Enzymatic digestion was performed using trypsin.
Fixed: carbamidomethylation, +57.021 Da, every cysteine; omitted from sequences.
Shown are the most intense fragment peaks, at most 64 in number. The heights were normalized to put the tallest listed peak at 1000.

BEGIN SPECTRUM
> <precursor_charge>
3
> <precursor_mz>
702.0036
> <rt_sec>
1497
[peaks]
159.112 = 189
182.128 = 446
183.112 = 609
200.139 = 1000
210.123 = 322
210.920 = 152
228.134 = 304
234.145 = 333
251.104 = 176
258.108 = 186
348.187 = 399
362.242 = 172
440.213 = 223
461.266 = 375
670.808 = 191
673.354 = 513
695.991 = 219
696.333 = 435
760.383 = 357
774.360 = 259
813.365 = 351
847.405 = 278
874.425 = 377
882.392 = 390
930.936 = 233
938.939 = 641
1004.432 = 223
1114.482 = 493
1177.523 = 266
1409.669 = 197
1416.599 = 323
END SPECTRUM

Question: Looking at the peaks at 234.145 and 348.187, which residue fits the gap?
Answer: The residue matching the gap of 114.042 is asparagine (N), residue mass 114.043.

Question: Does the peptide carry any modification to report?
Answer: No, none to report.

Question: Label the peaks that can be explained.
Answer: 200.139 = a2, 210.123 = b2-H2O, 228.134 = b2, 234.145 = y2, 348.187 = y3, 440.213 = int PDLN, 461.266 = y4, 673.354 = y6, 696.333 = parent-NH3³⁺, 760.383 = y7, 774.360 = y13²⁺, 813.365 = b14-H2O²⁺, 874.425 = y8, 882.392 = y15²⁺, 938.939 = y16²⁺, 1114.482 = b9-NH3

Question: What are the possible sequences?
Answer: QVLSECREEVNSPDLNSK [99%]

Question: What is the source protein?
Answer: AP-3 complex subunit delta (APL5, Q08951), residues 50 to 67.

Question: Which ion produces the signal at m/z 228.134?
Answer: The ion at m/z 228.134 is b2, corresponding to the first 2 residues (QV), charge 1+.